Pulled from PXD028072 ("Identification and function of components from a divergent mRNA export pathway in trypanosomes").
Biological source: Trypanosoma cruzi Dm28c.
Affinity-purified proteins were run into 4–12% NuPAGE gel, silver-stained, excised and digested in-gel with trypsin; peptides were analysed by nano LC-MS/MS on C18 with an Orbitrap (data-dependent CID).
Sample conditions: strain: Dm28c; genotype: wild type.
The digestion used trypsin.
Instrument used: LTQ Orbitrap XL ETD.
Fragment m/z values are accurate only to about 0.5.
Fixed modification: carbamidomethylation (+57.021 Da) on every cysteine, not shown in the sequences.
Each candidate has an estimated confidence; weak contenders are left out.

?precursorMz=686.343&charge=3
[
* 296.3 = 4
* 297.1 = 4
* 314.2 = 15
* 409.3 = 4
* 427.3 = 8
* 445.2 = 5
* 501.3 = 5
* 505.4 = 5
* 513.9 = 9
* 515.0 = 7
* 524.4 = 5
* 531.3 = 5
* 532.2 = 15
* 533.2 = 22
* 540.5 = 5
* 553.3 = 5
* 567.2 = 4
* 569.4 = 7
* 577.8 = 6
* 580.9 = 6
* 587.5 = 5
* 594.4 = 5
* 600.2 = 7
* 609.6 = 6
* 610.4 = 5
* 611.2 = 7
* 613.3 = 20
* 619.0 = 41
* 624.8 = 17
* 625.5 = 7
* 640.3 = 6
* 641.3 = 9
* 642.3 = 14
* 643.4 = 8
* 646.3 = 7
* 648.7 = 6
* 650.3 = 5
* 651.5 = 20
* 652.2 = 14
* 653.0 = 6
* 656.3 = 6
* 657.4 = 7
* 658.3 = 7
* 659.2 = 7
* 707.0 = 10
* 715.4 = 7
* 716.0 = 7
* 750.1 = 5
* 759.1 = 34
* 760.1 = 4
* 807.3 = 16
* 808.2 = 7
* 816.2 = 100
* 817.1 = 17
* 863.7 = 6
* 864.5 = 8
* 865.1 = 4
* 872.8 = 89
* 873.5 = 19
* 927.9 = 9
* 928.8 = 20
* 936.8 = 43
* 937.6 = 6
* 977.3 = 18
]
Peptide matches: {"NAQLNSQFQEAHTNLSVR": "strong"}
Formula: C86H137N29O30 | Calculated monoisotopic mass: 2056.0086 Da | Explained intensity: 46% | Residues whose order the peaks leave open: N1-A2, E10-R18
Fragment ions:
[
* 296.3 = 4 ?
* 297.1 = 4 b3-NH3
* 314.2 = 15 b3
* 409.3 = 4 ?
* 427.3 = 8 b4
* 445.2 = 5 ?
* 501.3 = 5 ?
* 505.4 = 5 ?
* 513.9 = 9 y9++
* 515.0 = 7 ?
* 524.4 = 5 ?
* 531.3 = 5 ?
* 532.2 = 15 ?
* 533.2 = 22 ?
* 540.5 = 5 ?
* 553.3 = 5 ?
* 567.2 = 4 ?
* 569.4 = 7 ?
* 577.8 = 6 y10++
* 580.9 = 6 ?
* 587.5 = 5 ?
* 594.4 = 5 ?
* 600.2 = 7 ?
* 609.6 = 6 ?
* 610.4 = 5 ?
* 611.2 = 7 b6-NH3
* 613.3 = 20 ?
* 619.0 = 41 ?
* 624.8 = 17 y16+++
* 625.5 = 7 ?
* 640.3 = 6 ?
* 641.3 = 9 ?
* 642.3 = 14 y11-H2O++ or y17-H2O+++
* 643.4 = 8 ?
* 646.3 = 7 ?
* 648.7 = 6 ?
* 650.3 = 5 ?
* 651.5 = 20 y11++
* 652.2 = 14 ?
* 653.0 = 6 ?
* 656.3 = 6 ?
* 657.4 = 7 ?
* 658.3 = 7 ?
* 659.2 = 7 ?
* 707.0 = 10 ?
* 715.4 = 7 y12++
* 716.0 = 7 ?
* 750.1 = 5 ?
* 759.1 = 34 y13++
* 760.1 = 4 ?
* 807.3 = 16 ?
* 808.2 = 7 ?
* 816.2 = 100 y14++
* 817.1 = 17 ?
* 863.7 = 6 ?
* 864.5 = 8 ?
* 865.1 = 4 ?
* 872.8 = 89 y15++
* 873.5 = 19 ?
* 927.9 = 9 ?
* 928.8 = 20 ?
* 936.8 = 43 y16++
* 937.6 = 6 ?
* 977.3 = 18 ?
]